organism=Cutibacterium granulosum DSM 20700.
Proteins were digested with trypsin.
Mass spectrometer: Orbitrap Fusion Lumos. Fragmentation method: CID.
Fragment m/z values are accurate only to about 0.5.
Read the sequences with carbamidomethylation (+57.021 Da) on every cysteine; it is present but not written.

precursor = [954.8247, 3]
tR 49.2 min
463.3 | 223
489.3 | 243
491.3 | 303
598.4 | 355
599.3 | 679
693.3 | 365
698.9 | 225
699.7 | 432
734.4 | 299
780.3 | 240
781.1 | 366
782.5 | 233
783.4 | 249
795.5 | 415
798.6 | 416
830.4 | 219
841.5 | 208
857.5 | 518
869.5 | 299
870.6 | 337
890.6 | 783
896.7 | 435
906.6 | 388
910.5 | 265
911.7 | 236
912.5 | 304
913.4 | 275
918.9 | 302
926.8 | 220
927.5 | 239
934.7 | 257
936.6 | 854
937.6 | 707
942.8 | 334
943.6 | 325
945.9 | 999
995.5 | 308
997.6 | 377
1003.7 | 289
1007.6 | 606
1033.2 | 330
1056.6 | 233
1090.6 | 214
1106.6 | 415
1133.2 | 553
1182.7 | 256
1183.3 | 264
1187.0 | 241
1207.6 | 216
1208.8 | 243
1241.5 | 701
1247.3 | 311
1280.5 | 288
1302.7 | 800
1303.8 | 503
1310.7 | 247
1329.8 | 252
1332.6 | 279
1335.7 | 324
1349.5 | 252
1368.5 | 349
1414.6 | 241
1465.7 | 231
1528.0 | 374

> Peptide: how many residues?
Its length is 28 residues.

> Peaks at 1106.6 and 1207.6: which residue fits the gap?
The residue mass of threonine (T) is 101.0, which matches the gap of 101.0.

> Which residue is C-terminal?
Residue: lysine (K).

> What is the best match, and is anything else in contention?
KAGIEVTVASNSGEAIQTVTGDKDWASK
P(correct): 0.99
Other contenders: none in contention

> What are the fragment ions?
491.3 y4, 598.4 b6, 734.4 y6, 798.6 b8, 906.6 y8, 912.5 y27+++, 997.6 y19++, 1007.6 y9, 1033.2 y20++, 1106.6 y10, 1133.2 y22++, 1182.7 y23++, 1187.0 b24++, 1207.6 y11, 1247.3 y24++, 1332.6 y26++, 1335.7 y12, 1528.0 b16

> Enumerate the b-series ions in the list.
b6, b8, b16 and b24.